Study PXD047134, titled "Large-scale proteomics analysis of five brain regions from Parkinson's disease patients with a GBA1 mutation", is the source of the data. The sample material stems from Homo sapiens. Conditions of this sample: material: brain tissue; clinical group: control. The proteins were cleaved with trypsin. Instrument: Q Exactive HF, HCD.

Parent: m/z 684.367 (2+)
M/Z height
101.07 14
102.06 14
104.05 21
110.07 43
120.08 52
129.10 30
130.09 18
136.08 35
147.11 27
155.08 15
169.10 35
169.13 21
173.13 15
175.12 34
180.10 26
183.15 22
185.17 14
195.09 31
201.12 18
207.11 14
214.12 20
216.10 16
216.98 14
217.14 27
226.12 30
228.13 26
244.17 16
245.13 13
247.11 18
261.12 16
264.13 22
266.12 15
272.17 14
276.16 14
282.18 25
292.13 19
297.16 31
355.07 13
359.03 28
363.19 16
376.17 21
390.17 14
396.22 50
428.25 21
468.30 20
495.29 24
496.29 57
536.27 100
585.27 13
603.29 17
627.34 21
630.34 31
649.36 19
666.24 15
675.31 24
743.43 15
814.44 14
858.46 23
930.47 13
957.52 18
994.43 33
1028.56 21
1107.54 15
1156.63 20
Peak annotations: y1 = 147.11; y2 = 276.16; y4 = 536.27; y5 = 649.36; b2 = 292.13; y1-H2O = 129.10; y1-NH3 = 130.09; b7-H2O = 814.44; a1 = 101.07; a2 = 264.13; immonium E = 102.06; immonium Y = 136.08
Top hit: QYLNTVIPYEK (prob. 0.80)
Observed mass: 1366.719 Da